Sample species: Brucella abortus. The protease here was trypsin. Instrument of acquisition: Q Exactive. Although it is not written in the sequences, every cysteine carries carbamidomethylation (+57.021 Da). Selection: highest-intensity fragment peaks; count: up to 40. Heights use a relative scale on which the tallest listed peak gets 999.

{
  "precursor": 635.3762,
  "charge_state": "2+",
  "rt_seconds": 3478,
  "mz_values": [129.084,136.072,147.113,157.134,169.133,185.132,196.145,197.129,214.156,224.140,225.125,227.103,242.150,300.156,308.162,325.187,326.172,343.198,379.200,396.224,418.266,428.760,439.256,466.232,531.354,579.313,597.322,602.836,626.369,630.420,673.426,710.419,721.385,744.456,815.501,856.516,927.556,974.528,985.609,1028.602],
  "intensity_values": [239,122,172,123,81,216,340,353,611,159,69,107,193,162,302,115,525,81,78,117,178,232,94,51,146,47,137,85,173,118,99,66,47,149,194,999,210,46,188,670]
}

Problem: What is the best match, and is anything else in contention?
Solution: QITAPEVLSAIK
Match confidence: 0.99

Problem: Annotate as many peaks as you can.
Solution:
ion	m/z
y1	147.113
a2	214.156
b2-H2O	224.140
b2-NH3	225.125
internal PE	227.103
b2	242.150
b3-H2O	325.187
b3-NH3	326.172
b3	343.198
b4-H2O	396.224
y4	418.266
y8^2+	428.760
internal PEVL	439.256
y5	531.354
internal PEVLSA	597.322
precursor-H2O^2+	626.369
y6	630.420
b7-H2O	721.385
y8	856.516
y9	927.556
y10	1028.602

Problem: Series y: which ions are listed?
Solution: y1, y4, y5, y6, y8, y9 and y10.